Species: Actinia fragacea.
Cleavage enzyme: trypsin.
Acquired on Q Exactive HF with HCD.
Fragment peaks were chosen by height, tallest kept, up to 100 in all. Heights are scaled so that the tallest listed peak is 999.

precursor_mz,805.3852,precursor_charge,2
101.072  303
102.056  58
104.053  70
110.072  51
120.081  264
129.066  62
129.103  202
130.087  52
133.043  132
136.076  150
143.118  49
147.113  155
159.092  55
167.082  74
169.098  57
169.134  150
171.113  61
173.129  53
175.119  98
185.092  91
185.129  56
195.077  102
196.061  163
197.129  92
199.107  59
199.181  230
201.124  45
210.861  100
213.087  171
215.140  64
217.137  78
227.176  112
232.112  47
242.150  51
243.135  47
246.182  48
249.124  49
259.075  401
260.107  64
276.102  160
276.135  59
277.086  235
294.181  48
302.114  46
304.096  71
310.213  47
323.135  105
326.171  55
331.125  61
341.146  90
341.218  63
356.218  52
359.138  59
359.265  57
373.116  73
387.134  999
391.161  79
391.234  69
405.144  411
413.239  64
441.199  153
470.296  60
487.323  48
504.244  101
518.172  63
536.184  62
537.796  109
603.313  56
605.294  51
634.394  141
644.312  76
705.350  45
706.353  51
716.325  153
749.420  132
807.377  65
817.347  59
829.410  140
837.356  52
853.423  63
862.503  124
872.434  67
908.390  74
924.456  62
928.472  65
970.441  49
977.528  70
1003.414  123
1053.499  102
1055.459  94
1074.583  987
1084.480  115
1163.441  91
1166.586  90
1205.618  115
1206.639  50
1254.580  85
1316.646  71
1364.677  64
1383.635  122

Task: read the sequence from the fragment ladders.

Precursor m/z 805.3852, charge 2+, neutral mass 1608.756 Da.

From a start of water plus a proton (19.018), the y ions read from the C-terminal end:
y1 147.113: +128.095 = K
y2 246.182: +99.069 = V
y3 359.265: +113.083 = L/I
y4 487.323: +128.058 = Q
y5 634.394: +147.071 = F
y6 749.420: +115.026 = D
y7 862.503: +113.083 = L/I
y8 977.528: +115.025 = D
y9 1074.583: +97.055 = P
y10 1205.618: +131.035 = M
The gap from the last y ion to the whole peptide (MH+) is 404.15, which corresponds to a gap, left open

From the N-terminus, the b series, with one proton (1.007) as its origin:
b2 277.086: +276.079 = a gap that fits E + M(+15.99) (order open)
b3 405.144: +128.058 = Q
b4 536.184: +131.040 = M

From these steps alone: {276.079}QMPDLDFQLVK. I and L are not distinguished.

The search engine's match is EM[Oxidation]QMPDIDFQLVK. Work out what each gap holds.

276.079: EM[Oxidation], 276.078 by calculation
Its calculated mass is 1608.753 Da, and the precursor gives 1608.756.

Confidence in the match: almost certain, 99%
Assigned peaks: 101.072 is immonium Q | 102.056 is a(1) | 104.053 is immonium M | 120.081 is immonium F | 129.103 is y(1)-H2O | 130.087 is y(1)-NH3 | 147.113 is y(1) | 213.087 is b(2)-CH4SO | 232.112 is int(QM-CO) | 242.150 is int(QL) | 246.182 is y(2) | 259.075 is b(2)-H2O | 260.107 is int(QM) | 276.102 is int(M[Oxidation]Q) | 276.135 is int(FQ) | 277.086 is b(2) | 326.171 is int(PDI) | 341.146 is b(3)-CH4SO | 341.218 is int(QLV) | 359.265 is y(3) | 387.134 is b(3)-H2O | 391.161 is int(DFQ) | 405.144 is b(3) | 441.199 is int(PDID) | 470.296 is y(4)-NH3 | 487.323 is y(4) | 504.244 is int(IDFQ) | 518.172 is b(4)-H2O | 536.184 is b(4) | 537.796 is y(9)²⁺ | 603.313 is y(10)²⁺ | 634.394 is y(5) | 716.325 is int(PDIDFQ) | 749.420 is y(6) | 862.503 is y(7) | 977.528 is y(8) | 1074.583 is y(9) | 1205.618 is y(10) | 1316.646 is y(11)-NH3